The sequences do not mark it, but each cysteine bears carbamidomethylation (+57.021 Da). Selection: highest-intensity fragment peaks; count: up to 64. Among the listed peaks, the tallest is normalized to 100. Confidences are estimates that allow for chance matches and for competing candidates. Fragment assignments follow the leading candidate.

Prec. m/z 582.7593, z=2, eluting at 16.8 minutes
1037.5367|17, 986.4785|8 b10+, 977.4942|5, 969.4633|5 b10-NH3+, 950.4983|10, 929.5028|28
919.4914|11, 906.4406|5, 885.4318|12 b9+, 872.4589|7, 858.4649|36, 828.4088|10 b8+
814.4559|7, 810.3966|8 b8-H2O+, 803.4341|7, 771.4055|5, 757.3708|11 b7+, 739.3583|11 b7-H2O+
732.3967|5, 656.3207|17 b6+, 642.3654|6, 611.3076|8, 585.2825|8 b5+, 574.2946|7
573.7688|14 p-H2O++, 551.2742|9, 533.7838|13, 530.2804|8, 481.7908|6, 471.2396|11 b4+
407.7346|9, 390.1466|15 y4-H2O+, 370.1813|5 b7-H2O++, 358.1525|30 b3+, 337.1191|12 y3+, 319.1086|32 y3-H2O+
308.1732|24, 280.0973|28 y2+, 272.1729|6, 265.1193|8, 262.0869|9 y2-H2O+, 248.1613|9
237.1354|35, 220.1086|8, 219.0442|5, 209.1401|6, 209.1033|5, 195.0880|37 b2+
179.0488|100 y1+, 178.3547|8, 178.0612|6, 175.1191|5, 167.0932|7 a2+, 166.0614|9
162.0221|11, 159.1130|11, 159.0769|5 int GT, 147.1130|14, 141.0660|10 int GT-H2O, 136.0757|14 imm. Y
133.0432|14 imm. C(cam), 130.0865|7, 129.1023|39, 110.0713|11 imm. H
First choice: GHYLNATAGTC - 99%
Monoisotopic mass: 1163.5030 Da
Precursor mass error: +0.9 ppm
Precursor neutral mass: 1163.504 Da

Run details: The sample material stems from Arabidopsis thaliana. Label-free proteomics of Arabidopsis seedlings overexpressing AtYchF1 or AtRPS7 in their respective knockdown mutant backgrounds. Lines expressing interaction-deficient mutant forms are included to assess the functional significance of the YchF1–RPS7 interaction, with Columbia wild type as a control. Recorded for this sample: material: whole seedlings; time: 11 days old. Enzyme: trypsin. Peptides were fragmented with HCD and the spectra were recorded on Orbitrap Fusion Lumos.